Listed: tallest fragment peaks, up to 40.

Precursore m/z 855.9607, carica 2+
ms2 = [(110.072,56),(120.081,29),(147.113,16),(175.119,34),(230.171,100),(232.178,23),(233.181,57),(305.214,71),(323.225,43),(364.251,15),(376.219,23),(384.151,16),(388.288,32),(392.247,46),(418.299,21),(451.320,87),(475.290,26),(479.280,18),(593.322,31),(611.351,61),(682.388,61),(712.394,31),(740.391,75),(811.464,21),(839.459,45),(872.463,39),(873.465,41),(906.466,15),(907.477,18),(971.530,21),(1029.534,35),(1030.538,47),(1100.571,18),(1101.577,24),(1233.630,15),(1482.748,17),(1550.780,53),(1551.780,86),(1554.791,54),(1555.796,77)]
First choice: [+304.2071]-SSGGFVW[+3.9949]AC[+57.0215]K[+304.2071], probability 90%
Chemical formula: C64[13C]14H121N15[15N]4O21S; Calculated mass: 1709.9056 Da; Mass error: +0.7 ppm; Matched intensity: 48%; Bond coverage: 8 of 9; Protein's organism: Homo sapiens
Annotation:
120.081 → imm. F
305.214 → tag ion
364.251 → a(1)
392.247 → b(1)
451.320 → y(1)
479.280 → b(2)
593.322 → b(4)
611.351 → y(2)
682.388 → y(3)
712.394 → a(5)
740.391 → b(5)
811.464 → a(6)
839.459 → b(6)
872.463 → y(4)
873.465 → y(4)+i
971.530 → y(5)
1029.534 → b(7)
1100.571 → b(8)
1101.577 → y(6)-NH3

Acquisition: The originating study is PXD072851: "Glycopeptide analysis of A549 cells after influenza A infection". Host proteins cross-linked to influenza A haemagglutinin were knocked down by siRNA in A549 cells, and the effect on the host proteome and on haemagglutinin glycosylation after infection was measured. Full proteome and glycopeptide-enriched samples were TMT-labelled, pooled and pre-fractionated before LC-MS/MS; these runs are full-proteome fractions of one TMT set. Conditions of this sample: organism: Homo sapiens; influenza A virus; strain: A549; material: cells; fraction: F14. Digestion was done with trypsin. Peptide fragmentation: HCD.